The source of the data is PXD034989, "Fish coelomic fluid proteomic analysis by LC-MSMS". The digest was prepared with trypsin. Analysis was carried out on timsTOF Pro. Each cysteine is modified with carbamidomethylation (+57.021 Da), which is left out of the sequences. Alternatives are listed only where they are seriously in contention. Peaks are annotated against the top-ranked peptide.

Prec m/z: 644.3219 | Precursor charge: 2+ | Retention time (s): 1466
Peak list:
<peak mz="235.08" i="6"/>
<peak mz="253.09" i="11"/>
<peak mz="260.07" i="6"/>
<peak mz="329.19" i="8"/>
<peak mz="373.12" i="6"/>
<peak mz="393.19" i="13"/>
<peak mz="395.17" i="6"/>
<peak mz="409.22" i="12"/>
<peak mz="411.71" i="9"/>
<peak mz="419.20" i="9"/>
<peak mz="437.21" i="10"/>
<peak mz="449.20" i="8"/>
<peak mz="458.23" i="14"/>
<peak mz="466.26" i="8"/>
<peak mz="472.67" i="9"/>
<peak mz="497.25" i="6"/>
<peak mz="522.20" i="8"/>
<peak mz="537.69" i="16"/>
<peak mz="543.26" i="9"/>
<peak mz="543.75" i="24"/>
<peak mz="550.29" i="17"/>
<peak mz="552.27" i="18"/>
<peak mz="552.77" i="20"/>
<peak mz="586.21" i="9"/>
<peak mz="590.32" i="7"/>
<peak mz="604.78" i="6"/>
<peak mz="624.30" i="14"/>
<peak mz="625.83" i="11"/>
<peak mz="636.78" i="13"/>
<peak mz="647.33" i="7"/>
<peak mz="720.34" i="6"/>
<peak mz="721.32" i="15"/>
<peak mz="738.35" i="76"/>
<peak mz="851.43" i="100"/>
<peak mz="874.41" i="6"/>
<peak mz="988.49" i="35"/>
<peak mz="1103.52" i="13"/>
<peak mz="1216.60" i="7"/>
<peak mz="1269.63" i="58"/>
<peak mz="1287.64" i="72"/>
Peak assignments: 437.21 is y3 | 550.29 is y4 | 624.30 is b7 | 738.35 is b8 | 851.43 is b9 | 419.20 is y3-H2O | 720.34 is b8-H2O | 721.32 is b8-NH3 | 1287.64 is precursor
Rank 1: (-17.03)-QLASGSPNLFDR
Reliability: 30%
Other possibilities: AIDYYLRAM(+15.99)R, probability 5%; anything else, probability 65%
Another sequence also explains some of the peaks.